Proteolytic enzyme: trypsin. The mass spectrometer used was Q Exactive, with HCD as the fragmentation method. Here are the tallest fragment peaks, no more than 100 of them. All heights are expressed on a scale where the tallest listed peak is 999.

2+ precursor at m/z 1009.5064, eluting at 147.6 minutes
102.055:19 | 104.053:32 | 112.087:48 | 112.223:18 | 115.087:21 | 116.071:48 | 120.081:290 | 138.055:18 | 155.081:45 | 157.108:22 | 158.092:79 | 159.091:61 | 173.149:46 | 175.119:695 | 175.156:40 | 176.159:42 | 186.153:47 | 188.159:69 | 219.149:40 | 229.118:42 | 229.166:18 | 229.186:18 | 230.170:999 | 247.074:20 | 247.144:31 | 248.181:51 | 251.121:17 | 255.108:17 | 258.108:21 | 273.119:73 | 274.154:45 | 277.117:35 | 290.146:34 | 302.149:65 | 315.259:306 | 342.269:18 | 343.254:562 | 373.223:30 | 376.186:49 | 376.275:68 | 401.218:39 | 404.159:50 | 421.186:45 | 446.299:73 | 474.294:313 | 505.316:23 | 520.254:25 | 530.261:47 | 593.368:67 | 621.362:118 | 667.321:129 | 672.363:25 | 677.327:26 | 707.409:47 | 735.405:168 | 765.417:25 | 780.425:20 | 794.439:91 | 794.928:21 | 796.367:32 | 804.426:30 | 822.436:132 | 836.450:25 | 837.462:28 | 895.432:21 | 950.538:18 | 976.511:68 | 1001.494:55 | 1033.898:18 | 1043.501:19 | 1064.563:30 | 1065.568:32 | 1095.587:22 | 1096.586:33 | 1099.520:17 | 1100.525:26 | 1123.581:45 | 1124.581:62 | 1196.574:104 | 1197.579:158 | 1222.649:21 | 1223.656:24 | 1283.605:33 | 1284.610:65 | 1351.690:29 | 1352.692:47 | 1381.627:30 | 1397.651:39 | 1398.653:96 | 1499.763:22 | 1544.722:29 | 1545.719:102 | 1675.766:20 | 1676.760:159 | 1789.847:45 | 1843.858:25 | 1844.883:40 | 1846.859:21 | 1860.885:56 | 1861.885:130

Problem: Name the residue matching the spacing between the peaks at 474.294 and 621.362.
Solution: Between the peaks lies a gap of 147.068, matching phenylalanine (F), for which the residue mass is 147.068.

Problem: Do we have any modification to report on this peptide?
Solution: Yes. Modification entry: a TMT 6/10/11-plex tag on the N-terminus.

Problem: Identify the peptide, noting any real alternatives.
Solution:
#1 [TMT6plex]-LMFNSPGFVEFVMDR [very high, 99%]

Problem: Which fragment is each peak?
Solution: 230.170 tag ion | 175.119 y1+ | 343.254 b1+ | 474.294 b2+ | 315.259 a1+ | 120.081 imm F | 735.405 b4+ | 822.436 b5+ | 667.321 y5+ | 621.362 b3+ | 1196.574 y10+ | 794.439 a5+ | 158.092 y1-NH3+ | 273.119 y2-NH3+ | 446.299 a2+ | 976.511 b7+ | 593.368 a3+ | 302.149 internal PGF | 1124.581 b8+ M+1 | 404.159 y3-NH3+ | 376.186 internal FVE | 112.087 imm R-NH3 | 1352.692 b10+ M+1 | 707.409 a4+ | 530.261 internal PGFVE | 155.081 internal PG | 1123.581 b8+ | 421.186 y3+ | 229.118 internal VE | 219.149 internal FV-CO | 401.218 internal PGFV | 1397.651 y12+ | 277.117 internal EF | 290.146 y2+ | 1283.605 y11+ | 104.053 imm M | 796.367 y6+ | 247.144 internal FV | 804.426 b5-H2O+ | 1351.690 b10+ | 1544.722 y13+ | 677.327 internal PGFVEF | 520.254 y4+ | 1223.656 b9+ M+1 | 1095.587 a8+ | 157.108 y1-H2O+ | 895.432 y7+ | 1222.649 b9+ | 1675.766 y14+ | 247.074 internal MD | 102.055 imm E | 1099.520 y9+

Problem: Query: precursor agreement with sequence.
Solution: Referenced to the computed m/z of 1009.5075, the error is -1.1 ppm.

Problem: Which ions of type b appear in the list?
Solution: b1, b2, b3, b4, b5, b7, b8, b9 and b10.

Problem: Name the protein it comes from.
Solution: 26S proteasome non-ATPase regulatory subunit 5 (Psmd5, Q8BJY1), residues 430 to 444.

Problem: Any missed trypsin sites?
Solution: The peptide contains none.